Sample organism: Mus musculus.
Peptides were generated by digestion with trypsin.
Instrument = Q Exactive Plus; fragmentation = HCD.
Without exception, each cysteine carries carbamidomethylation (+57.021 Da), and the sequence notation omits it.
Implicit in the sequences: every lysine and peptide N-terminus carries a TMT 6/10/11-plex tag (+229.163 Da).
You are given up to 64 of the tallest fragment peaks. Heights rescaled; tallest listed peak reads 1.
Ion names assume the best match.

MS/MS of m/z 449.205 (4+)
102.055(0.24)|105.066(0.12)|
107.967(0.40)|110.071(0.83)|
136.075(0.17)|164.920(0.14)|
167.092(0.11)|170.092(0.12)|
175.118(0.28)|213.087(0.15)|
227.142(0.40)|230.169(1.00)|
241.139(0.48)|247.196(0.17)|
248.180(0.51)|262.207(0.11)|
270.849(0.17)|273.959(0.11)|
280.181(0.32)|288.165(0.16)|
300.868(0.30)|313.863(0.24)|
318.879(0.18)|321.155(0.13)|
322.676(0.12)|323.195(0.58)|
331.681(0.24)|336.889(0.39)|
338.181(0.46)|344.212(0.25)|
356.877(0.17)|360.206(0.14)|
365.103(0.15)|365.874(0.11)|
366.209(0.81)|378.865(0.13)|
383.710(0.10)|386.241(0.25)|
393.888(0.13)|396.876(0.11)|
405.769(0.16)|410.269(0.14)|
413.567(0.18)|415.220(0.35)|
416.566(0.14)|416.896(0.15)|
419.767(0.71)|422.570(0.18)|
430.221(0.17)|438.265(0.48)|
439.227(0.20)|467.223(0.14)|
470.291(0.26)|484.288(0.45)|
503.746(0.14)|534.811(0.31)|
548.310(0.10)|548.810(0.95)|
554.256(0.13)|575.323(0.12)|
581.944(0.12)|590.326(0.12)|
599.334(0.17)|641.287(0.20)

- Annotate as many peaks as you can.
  {"y1": 175.118, "y2": 338.181, "y3": 467.223, "y4": 554.256, "y5": 641.287, "b2": 438.265, "b3": 575.323, "b3^2+": 288.165, "b4^2+": 331.681, "b6^2+": 439.227, "b7^2+": 503.746, "y2-NH3": 321.155, "b4-H2O^2+": 322.676, "b6-H2O^2+": 430.221, "a2": 410.269, "Imm-E": 102.055, "Imm-H": 110.071, "Imm-Y": 136.075, "tag ion": 230.169}

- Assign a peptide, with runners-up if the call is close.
  AHHSSQEM(+15.99)SSEYR
Confidence: very high
Also possible: none in contention

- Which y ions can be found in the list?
  y1, y2, y3, y4 and y5.

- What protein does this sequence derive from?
  Ethanolamine-phosphate cytidylyltransferase (Pcyt2, Q922E4), residues 159 to 171; the same sequence is also encoded elsewhere (other genes: 1).